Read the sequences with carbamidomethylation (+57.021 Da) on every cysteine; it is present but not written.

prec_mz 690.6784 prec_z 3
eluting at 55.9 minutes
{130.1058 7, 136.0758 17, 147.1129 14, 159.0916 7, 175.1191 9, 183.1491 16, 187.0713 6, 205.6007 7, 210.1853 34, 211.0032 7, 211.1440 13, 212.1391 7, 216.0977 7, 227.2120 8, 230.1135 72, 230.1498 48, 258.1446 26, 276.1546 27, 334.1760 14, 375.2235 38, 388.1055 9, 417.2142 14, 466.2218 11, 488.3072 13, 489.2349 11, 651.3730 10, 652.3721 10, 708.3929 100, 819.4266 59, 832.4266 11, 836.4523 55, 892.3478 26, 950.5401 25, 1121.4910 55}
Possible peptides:
- TKPIYDGGCEIQGYIVEK (confidence 99%)
Mods: only the fixed ones
Precursor error: -0.3 ppm
Cleavage: one end was not made by the enzyme
Annotation:
147.11  y1
276.15  y2
375.22  y3
488.31  y4
651.37  y5
708.39  y6
836.45  y7
230.15  b2
832.43  b8
1121.49  b10
258.14  y2-H2O
819.43  y7-NH3
212.14  b2-H2O
183.15  internal PI-CO
211.14  internal PI
334.18  internal GYI
489.23  internal PIYD
136.08  Imm-Y

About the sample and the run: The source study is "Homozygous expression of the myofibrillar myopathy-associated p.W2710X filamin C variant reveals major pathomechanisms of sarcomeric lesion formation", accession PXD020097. The sample was taken from Mus musculus. Sample details: material: soleus muscle fiber sarcoplasm, laser-microdissected; extract: tryptic digest. The digestion used trypsin. Instrument for these spectra: Q Exactive.